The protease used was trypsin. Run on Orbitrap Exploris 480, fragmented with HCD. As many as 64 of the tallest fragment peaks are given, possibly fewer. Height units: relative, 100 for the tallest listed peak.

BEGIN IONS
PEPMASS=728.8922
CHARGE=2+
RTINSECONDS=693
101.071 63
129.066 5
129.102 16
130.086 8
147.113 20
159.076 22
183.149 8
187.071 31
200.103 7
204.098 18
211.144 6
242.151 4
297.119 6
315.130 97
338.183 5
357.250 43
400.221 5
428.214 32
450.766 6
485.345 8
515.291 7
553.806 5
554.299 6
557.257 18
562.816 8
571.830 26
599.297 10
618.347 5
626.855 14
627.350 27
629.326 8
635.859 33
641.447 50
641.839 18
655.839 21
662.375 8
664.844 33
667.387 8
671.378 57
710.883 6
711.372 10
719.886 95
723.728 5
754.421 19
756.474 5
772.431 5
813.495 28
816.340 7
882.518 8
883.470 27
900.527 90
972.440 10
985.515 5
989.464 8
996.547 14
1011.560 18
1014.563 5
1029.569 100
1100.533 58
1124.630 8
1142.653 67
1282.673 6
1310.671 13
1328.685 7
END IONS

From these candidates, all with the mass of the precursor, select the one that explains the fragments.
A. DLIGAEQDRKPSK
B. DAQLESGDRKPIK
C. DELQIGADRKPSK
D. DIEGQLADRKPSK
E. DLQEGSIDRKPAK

B, that is, DAQLESGDRKPIK.

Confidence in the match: secure
Matched peaks:
- 147.11: y1
- 357.25: y3
- 485.35: y4
- 641.45: y5
- 756.47: y6
- 813.50: y7
- 900.53: y8
- 450.77: y8++
- 1029.57: y9
- 515.29: y9++
- 1142.65: y10
- 571.83: y10++
- 635.86: y11++
- 671.38: y12++
- 187.07: b2
- 315.13: b3
- 428.21: b4
- 557.26: b5
- 816.34: b8
- 972.44: b9
- 1100.53: b10
- 599.30: b11++
- 1310.67: b12
- 655.84: b12++
- 129.10: y1-H2O
- 130.09: y1-NH3
- 882.52: y8-H2O
- 1011.56: y9-H2O
- 626.86: y11-H2O++
- 627.35: y11-NH3++
- 662.38: y12-H2O++
- 297.12: b3-H2O
- 159.08: a2
- 400.22: a4
- 1282.67: a12
- 719.89: precursor-H2O++
- 183.15: int PI-CO
- 200.10: int AQ
- 211.14: int PI
- 242.15: int QL
- 101.07: immonium Q